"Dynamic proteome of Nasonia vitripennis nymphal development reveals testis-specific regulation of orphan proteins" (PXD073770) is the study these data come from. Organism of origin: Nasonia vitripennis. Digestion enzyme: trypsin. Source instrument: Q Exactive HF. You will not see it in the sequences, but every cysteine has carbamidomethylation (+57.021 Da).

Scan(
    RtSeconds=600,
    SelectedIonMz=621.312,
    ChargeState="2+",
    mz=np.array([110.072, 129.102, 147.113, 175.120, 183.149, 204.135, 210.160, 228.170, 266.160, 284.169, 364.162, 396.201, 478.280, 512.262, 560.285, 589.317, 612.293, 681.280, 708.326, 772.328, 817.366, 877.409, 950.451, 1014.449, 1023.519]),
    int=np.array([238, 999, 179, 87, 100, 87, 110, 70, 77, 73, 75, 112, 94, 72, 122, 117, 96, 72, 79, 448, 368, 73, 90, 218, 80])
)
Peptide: KVLEPEDM[Oxidation]HK (strong)
Elemental formula: C53H88N14O18S
Backbone bonds with an ion: 4 of 9
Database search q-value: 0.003
Interpreted peaks:
H immonium	110.072
y1-H2O	129.102
y1	147.113
b2-H2O	210.160
b2	228.170
y2-H2O	266.160
y2	284.169
y6-CH4SO	708.326
y6	772.328
y8-CH4SO	950.451
y8	1014.449